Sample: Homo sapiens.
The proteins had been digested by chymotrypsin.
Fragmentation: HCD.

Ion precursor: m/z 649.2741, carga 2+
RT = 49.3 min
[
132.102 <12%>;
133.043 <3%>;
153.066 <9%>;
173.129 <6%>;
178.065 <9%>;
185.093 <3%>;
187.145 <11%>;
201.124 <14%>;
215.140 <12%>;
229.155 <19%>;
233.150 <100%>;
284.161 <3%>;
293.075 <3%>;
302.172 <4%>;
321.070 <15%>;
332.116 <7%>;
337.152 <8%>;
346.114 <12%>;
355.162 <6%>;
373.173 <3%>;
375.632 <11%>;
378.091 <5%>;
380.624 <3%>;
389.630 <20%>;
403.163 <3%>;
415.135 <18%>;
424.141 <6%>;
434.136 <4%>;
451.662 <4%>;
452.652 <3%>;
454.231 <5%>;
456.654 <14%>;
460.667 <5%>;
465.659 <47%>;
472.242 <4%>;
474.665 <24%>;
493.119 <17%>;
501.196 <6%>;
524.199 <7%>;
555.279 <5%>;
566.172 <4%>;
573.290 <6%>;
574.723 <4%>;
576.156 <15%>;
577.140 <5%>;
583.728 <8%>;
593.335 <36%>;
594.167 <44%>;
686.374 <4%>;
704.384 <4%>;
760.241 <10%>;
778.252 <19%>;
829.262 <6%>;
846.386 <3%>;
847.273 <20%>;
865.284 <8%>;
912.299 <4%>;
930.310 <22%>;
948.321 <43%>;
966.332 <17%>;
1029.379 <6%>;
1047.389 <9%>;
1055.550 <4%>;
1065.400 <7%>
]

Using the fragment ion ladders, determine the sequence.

The neutral mass of the precursor (m/z 649.2741, 2+) is 1296.534 Da.

y ions, from the C-terminus, starting at water plus a proton (19.018):
y1 132.102: +113.084 = L/I
y2 233.150: +101.048 = T
y? 704.384: +471.234 = an unread stretch
MH+ minus the last y ion: 593.16 = an unread stretch

b ladder, read from the N-terminal end, beginning with a proton (1.007):
b2 321.070: +320.063 = tentatively C(+57.02) + C(+57.02)
b3 378.091: +57.021 = G
b4 493.119: +115.028 = D
b5 594.167: +101.048 = T
b7 778.252: +184.085 = a mass that would fit P + S
b8 865.284: +87.032 = S
b9 966.332: +101.048 = T
b10 1065.400: +99.068 = V
From the final b ion to the full peptide (MH+, water subtracted): 214.13 = a mass that would fit L/I + T

So far the sequence reads <gap 320.063>GDT<gap 184.085>STVTL, with masses in place of the unread parts. Each L may be isoleucine.

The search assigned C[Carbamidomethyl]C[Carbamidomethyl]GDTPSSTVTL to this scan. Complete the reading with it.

C[Carbamidomethyl]C[Carbamidomethyl] accounts for the 320.063 gap (calc. 320.061).
PS accounts for the 184.085 gap (calc. 184.085).
The peptide's calculated mass is 1296.533 Da.

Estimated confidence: near certain
Annotated peaks:
132.102,y_1+
133.043,a_1+
173.129,int. TV-CO
185.093,int. PS
201.124,int. TV
215.140,y_2-H2O+
233.150,y_2+
284.161,int. TVT-H2O
293.075,a_2+
302.172,int. TVT
321.070,b_2+
373.173,int. TPSS
378.091,b_3+
434.136,int. C[Carbamidomethyl]GDT
472.242,int. PSSTV
493.119,b_4+
566.172,a_5+
573.290,int. PSSTVT
576.156,b_5-H2O+
594.167,b_5+
686.374,y_7-H2O+
704.384,y_7+
760.241,b_7-H2O+
778.252,b_7+
847.273,b_8-H2O+
865.284,b_8+
948.321,b_9-H2O+
966.332,b_9+
1047.389,b_10-H2O+
1065.400,b_10+